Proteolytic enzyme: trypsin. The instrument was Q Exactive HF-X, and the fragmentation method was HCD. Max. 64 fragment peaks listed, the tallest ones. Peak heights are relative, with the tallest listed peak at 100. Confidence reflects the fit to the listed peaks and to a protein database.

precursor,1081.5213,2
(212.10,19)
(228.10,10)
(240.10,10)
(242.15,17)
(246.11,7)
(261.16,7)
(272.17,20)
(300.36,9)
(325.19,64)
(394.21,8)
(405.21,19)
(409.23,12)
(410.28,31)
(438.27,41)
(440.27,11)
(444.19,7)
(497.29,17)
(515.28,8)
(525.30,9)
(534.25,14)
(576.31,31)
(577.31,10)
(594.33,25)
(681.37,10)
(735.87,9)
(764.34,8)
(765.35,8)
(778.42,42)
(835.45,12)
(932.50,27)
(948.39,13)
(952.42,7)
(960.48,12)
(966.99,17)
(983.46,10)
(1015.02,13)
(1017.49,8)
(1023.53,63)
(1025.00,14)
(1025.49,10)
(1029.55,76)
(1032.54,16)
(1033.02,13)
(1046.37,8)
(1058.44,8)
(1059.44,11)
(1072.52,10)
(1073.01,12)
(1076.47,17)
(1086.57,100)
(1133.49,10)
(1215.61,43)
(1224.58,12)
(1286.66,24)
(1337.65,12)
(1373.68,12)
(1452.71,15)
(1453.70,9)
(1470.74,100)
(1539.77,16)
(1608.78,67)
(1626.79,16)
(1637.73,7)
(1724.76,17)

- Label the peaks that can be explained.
  272.17 [y2 +PR] | 440.27 [y4 +PA] | 497.29 [y5 +G] | 681.37 [y7 +PS] | 778.42 [y8 +P] | 835.45 [y9 +G] | 932.50 [y10 +P] | 1029.55 [y11 +P] | 515.28 [y11 2+] | 1086.57 [y12 +G] | 1215.61 [y13 +E] | 1286.66 [y14 +A] | 1373.68 [y15 +S] | 1470.74 [y16 +P] | 735.87 [y16 2+] | 1637.73 [y17 +S[Phospho]] | 1724.76 [y18 +S] | 325.19 [b3 +LPN] | 438.27 [b4 +L] | 525.30 [b5 +S] | 1076.47 [b10] | 1133.49 [b11 +G] | 1452.71 [y16-H2O] | 1453.70 [y16-NH3] | 1539.77 [y17-H3PO4] | 1626.79 [y18-H3PO4] | 594.33 [b6-H3PO4] | 1059.44 [b10-NH3] | 410.28 [a4] | 1032.54 [precursor-H3PO4 2+] | 1072.52 [precursor-H2O 2+] | 1073.01 [precursor-NH3 2+] | 212.10 [int. PN]

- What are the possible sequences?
  LPNLSS[Phospho]PSAEGPPGPPSGPAPR, 99%